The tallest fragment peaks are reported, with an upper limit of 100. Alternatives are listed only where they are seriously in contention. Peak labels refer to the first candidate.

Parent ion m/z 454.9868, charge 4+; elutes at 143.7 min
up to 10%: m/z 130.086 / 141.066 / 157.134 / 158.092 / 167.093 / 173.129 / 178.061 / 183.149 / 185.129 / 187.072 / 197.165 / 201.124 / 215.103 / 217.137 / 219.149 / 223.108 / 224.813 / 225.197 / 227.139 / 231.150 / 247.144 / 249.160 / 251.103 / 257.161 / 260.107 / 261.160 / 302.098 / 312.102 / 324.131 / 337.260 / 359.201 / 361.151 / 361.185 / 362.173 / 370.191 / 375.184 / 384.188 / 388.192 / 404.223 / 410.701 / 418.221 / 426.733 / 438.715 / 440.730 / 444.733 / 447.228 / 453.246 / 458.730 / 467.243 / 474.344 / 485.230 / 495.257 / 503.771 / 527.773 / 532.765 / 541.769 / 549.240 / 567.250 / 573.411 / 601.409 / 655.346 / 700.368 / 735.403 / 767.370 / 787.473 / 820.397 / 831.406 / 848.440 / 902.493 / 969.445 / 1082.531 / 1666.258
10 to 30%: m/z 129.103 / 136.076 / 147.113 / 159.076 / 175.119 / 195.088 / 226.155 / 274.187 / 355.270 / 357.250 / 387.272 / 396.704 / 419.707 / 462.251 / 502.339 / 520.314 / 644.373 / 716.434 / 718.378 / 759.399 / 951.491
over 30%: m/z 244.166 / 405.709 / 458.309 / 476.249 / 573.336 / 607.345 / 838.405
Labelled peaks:
| m/z | ion |
|---|---|
| 244.166 | y2 |
| 838.405 | b8 |
| 607.345 | y5 |
| 476.249 | b9^2 |
| 129.103 | y1-H2O |
| 136.076 | imm(Y) |
| 419.707 | b8^2 |
| 951.491 | b9 |
| 357.250 | y3 |
| 718.378 | y6-NH3 |
| 195.088 | b2 |
| 147.113 | y1 |
| 226.155 | y2-H2O |
| 520.314 | y4 |
| 157.134 | internal LA-CO |
| 735.403 | y6 |
| 410.701 | b8-H2O^2 |
| 541.769 | b10^2 |
| 251.103 | internal SY |
| 185.129 | internal LA |
| 223.108 | internal SY-CO |
| 820.397 | b8-H2O |
| 130.086 | y1-NH3 |
| 167.093 | a2 |
| 467.243 | b9-H2O^2 |
| 324.131 | b3 |
| 767.370 | b7 |
| 440.730 | y15^4 |
| 359.201 | y6-H2O^2 |
| 173.129 | internal SL-CO |
| 201.124 | internal SL |
| 260.107 | internal MQ |
| 375.184 | b7-H2O^2 |
| 1082.531 | b10 |
| 567.250 | b5 |
| 384.188 | b7^2 |
| 227.139 | y2-NH3 |
| 549.240 | b5-H2O |
| 532.765 | b10-H2O^2 |
| 848.440 | y7-H2O |
Hits:
- GHEKDSLALMQSYLPK 0.99
Order not fixed by the main ion series: K4-D5, S6-L7
Further peaks fit a co-eluting peptide: KIIFVDADAIVR/3 at m/z 453.94, with y1 175.119, y2 274.187, b3 355.270, y3 387.272, y4 458.309, b4 502.339, y5 573.336, b5 601.409, y6 644.373, b6 716.434, y7 759.399, b7 787.473, b8 902.493

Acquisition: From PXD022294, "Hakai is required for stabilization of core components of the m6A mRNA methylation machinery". Organism(s): Drosophila melanogaster. Conditions of this sample: strain: S2R+; material: cells; genotype: control knockdown (lacZ dsRNA). The proteins were cleaved with trypsin. Fragmentation: HCD; instrument: Q Exactive Plus.